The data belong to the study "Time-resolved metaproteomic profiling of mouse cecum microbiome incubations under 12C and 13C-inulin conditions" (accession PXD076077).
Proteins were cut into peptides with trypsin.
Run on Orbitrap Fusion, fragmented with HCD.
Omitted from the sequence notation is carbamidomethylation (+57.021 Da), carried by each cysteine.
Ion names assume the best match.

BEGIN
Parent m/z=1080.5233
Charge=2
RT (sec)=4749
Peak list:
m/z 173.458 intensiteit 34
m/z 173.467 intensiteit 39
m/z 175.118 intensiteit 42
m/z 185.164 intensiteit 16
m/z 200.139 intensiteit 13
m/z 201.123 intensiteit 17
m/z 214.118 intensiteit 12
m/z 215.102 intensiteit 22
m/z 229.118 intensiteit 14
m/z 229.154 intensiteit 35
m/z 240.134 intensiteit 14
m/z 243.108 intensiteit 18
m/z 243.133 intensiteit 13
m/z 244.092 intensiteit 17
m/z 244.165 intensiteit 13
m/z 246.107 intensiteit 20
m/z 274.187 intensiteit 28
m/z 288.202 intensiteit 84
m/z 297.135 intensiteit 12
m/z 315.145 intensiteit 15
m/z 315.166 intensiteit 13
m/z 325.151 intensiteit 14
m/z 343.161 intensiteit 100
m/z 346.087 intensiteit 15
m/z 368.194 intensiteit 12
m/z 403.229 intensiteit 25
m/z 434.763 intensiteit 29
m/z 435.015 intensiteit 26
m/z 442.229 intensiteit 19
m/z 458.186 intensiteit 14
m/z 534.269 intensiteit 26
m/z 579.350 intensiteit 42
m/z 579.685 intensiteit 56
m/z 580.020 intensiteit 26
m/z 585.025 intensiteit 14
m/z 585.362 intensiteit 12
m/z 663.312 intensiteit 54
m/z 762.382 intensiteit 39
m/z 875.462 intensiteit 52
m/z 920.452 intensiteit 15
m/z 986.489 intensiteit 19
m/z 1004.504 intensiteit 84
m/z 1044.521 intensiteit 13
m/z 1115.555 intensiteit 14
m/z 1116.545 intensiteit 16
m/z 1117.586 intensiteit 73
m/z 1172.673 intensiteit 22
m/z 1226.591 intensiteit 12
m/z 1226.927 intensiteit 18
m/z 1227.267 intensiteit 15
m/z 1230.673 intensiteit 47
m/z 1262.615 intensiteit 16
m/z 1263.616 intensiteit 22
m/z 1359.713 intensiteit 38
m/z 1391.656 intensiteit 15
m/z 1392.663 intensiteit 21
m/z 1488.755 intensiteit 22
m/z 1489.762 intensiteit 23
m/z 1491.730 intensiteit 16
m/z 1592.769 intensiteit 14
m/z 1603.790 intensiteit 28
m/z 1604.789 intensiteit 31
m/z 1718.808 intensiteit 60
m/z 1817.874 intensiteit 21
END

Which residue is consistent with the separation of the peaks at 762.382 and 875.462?
Spacing 113.080 -> leucine or isoleucine (L/I), residue mass 113.084.

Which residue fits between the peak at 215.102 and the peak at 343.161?
The match is glutamine (Q): gap 128.059, residue mass 128.059.

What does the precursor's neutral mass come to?
2159.032 Da, the result of (m/z minus 1.00728) times 2.

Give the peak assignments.
175.118 → y1+ +R
274.187 → y2+ +V
403.229 → y3+ +E
534.269 → y4+ +M
663.312 → y5+ +E
762.382 → y6+ +V
875.462 → y7+ +L
1004.504 → y8+ +E
1117.586 → y9+ +L
1230.673 → y10+ +L
1359.713 → y11+ +E
1488.755 → y12+ +E
1603.790 → y13+ +D
1718.808 → y14+ +D
1817.874 → y15+ +V
215.102 → b2+ +VD
343.161 → b3+ +Q
442.229 → b4+ +V
986.489 → y8-H2O+
325.151 → b3-H2O+
315.166 → a3+
201.123 → internal VE-CO
229.118 → internal VE
243.133 → internal EL
244.092 → internal DQ
458.186 → internal DQVD
1489.762 → y12+ isotope
1604.789 → y13+ isotope

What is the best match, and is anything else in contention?
  VDQVDDEELLELVEMEVR (almost certain, 99%)

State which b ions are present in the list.
b2, b3 and b4.

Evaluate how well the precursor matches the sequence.
The calculated m/z is 1080.5225, so the error is +0.8 ppm.

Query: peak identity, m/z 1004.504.
Peak m/z 1004.504 -> y8+: the last 8 residues (ELVEMEVR), charge 1+.

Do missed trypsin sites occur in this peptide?
Zero missed sites.